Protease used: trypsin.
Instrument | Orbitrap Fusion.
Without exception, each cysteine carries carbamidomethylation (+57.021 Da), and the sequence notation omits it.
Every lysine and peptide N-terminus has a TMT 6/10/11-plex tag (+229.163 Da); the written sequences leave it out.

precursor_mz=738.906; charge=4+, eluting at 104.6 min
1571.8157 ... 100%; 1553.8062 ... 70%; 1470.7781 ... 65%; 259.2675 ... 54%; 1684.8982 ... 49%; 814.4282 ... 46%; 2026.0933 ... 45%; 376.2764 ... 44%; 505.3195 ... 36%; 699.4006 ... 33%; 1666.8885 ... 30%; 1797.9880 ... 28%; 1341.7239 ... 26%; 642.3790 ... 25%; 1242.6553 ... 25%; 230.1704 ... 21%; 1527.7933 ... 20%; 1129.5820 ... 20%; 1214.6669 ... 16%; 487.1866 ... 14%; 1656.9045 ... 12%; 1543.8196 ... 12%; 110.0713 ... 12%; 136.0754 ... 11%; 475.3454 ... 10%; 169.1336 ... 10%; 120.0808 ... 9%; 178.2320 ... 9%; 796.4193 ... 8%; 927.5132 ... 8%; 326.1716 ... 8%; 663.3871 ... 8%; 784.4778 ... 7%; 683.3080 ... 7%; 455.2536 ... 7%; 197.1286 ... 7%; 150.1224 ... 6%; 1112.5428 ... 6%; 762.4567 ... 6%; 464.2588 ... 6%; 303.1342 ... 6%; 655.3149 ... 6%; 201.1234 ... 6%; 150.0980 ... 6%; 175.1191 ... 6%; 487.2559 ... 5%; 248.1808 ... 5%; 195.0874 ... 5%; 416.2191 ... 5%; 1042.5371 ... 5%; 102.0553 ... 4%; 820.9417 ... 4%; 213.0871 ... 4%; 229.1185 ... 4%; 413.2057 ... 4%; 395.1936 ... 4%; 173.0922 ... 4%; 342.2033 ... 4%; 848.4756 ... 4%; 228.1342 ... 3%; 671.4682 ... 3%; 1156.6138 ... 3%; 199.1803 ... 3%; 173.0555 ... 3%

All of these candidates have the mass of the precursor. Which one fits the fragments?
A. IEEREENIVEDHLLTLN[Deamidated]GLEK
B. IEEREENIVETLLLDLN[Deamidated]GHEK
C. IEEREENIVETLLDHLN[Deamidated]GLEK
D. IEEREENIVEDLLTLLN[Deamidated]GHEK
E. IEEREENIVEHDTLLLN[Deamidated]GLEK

Option B: IEEREENIVETLLLDLN[Deamidated]GHEK. Matched b and y ions per candidate: 6 for A, 15 for B, 9 for C, 12 for D and 6 for E.

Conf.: confident
Annotated peaks: {"102.0553": "imm(E)", "110.0713": "imm(H)", "173.0555": "internal-N[Deamidated]G", "195.0874": "internal-GH", "201.1234": "internal-VE-CO", "228.1342": "internal-NI", "229.1185": "internal-VE", "230.1704": "cleaved tag", "342.2033": "internal-IVE", "376.2764": "y1", "455.2536": "y6-H2O^2", "464.2588": "y6^2", "505.3195": "y2", "642.3790": "y3", "699.4006": "y4", "796.4193": "y5-H2O", "814.4282": "y5", "927.5132": "y6", "1042.5371": "y7", "1112.5428": "b7-NH3", "1214.6669": "a8", "1242.6553": "b8", "1341.7239": "b9", "1470.7781": "b10", "1543.8196": "a11", "1553.8062": "b11-H2O", "1571.8157": "b11", "1656.9045": "a12", "1666.8885": "b12-H2O", "1684.8982": "b12", "1797.9880": "b13", "2026.0933": "b15"}